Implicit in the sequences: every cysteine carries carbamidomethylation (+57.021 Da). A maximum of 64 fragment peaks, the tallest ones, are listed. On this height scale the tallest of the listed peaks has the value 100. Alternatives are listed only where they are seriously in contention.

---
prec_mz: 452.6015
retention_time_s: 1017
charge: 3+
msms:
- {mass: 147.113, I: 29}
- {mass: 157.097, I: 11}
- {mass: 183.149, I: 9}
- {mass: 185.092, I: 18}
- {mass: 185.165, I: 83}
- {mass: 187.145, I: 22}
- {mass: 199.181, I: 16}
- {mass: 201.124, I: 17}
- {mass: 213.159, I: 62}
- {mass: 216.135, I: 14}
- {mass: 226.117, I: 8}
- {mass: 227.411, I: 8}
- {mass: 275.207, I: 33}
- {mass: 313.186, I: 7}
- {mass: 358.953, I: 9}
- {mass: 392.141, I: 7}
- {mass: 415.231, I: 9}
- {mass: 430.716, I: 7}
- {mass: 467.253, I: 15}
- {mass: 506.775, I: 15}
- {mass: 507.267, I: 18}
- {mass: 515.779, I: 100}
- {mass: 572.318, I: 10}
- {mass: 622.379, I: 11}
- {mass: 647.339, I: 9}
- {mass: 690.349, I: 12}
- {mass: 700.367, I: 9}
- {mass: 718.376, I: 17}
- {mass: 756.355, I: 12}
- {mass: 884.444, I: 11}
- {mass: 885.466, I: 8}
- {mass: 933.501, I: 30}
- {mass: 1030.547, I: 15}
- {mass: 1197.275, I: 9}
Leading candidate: VLIPSKAEQDKK 99%
Chemical formula: C60H106N16O19
Monoisotopic mass: 1354.7820 Da
Explained intensity: 74%
Bond coverage: 7 of 11
Residues the ladder does not order: V1-L2, S5-K6, E8-D10
Peak annotations: 515.78 y9²⁺ | 185.17 a2 | 213.16 b2 | 275.21 y2 | 933.50 y8 | 147.11 y1 | 185.09 int(PS) | 507.27 y9-NH3²⁺ | 718.38 y6 | 1030.55 y9 | 467.25 y8²⁺ | 506.78 y9-H2O²⁺ | 216.14 int(SK) | 157.10 int(PS-CO) | 572.32 y10²⁺ | 700.37 y6-H2O | 647.34 y5 | 313.19 int(PSK)

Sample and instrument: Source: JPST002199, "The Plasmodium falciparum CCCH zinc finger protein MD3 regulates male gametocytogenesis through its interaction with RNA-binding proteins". Experimental condition: organism: Plasmodium falciparum. Digestion enzyme: trypsin. The fragmentation method was HCD.